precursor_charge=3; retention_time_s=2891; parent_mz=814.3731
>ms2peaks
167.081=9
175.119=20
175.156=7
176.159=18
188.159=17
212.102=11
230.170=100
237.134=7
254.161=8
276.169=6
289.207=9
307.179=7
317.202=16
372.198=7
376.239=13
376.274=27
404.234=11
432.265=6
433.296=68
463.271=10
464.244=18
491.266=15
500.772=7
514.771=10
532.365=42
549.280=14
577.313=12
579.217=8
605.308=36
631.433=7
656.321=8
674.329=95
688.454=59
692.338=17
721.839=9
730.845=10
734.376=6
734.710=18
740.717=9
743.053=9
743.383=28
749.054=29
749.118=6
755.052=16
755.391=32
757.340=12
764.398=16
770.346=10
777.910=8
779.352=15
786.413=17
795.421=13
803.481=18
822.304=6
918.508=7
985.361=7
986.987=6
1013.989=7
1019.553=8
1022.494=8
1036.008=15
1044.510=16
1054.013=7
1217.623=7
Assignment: (+229.16)-SSSNS(+79.97)PRTS(+79.97)ETDDGVVGK(+229.16) (prob. 75%) / (+229.16)-SSSNS(+79.97)PRTSET(+79.97)DDGVVGK(+229.16) (prob. 10%) / (+229.16)-SSSNS(+79.97)PRT(+79.97)SETDDGVVGK(+229.16) (prob. 5%) / (+229.16)-SSSNSPRT(+79.97)S(+79.97)ETDDGVVGK(+229.16) (prob. 5%)
The site of the modification is ambiguous.
From protein: Nuclear factor interleukin-3-regulated protein (NFIL3, Q16649); Protein positions: 267-284; Precursor neutral mass: 2440.097 Da
Peak assignments for the leading candidate: 230.17 [tag ion], 674.33 [b5-H3PO4], 433.30 [y2], 688.45 [y5], 532.37 [y3], 605.31 [b4], 376.27 [y1], 803.48 [y6], 464.24 [b7-H3PO4^2], 786.41 [y13-H3PO4^2], 317.20 [b1], 491.27 [b3], 376.24 [a2], 577.31 [a4], 404.23 [b2], 514.77 [b8-H3PO4^2], 463.27 [a3], 289.21 [a1], 1019.55 [y8], 254.16 [internal-PR], 1217.62 [y10-H3PO4], 918.51 [y7], 631.43 [y4]

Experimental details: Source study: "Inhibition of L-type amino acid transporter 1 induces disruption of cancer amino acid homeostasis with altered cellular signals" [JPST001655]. Species of origin: Homo sapiens. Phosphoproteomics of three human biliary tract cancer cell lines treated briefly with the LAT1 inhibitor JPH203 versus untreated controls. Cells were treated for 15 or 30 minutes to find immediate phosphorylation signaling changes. Digestion enzyme: trypsin. Mass spectrometer used: Q Exactive.